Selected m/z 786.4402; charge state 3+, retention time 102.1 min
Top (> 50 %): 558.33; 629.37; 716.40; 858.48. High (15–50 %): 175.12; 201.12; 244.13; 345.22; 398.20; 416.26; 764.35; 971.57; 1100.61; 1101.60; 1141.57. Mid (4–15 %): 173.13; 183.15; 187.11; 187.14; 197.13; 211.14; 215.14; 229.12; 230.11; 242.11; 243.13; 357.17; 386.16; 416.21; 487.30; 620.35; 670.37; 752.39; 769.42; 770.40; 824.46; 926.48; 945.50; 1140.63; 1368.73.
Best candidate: SGASLATTVGVLTVELAASAAAAGLR
ID confidence: 0.90
Runners-up: none
Modifications: none
Molecular formula: C101H177N29O35
Error: +1.1 ppm
Intensity explained: 74%
Cleavages seen: 11 of 25
Source protein: Uncharacterized protein (PTTT1_LOCUS41284, A0A8J9X5J3)
Protein positions: 228-253
Taxon: Phaeodactylum tricornutum
Measured neutral mass: 2356.299 Da
Peak labels:
716.40 y8
858.48 y10
558.33 y6
629.37 y7
175.12 y1
1100.61 y12
201.12 internal SL
971.57 y11
398.20 b5-H2O
416.26 y4
345.22 y3
243.13 internal EL
229.12 internal VE
770.40 b9-H2O
215.14 internal LT
487.30 y5
230.11 internal AAS
926.48 b11-H2O
1368.73 b15-H2O
173.13 internal SL-CO
1140.63 b13-H2O
187.14 internal LT-CO
197.13 internal LT-H2O
416.21 b5

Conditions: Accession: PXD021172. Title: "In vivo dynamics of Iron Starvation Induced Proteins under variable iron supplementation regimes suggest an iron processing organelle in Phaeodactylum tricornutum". The specimen is from Phaeodactylum tricornutum. Conditions of this sample: material: cells. Peptides were produced with trypsin as the protease. MS instrument: Q Exactive Plus.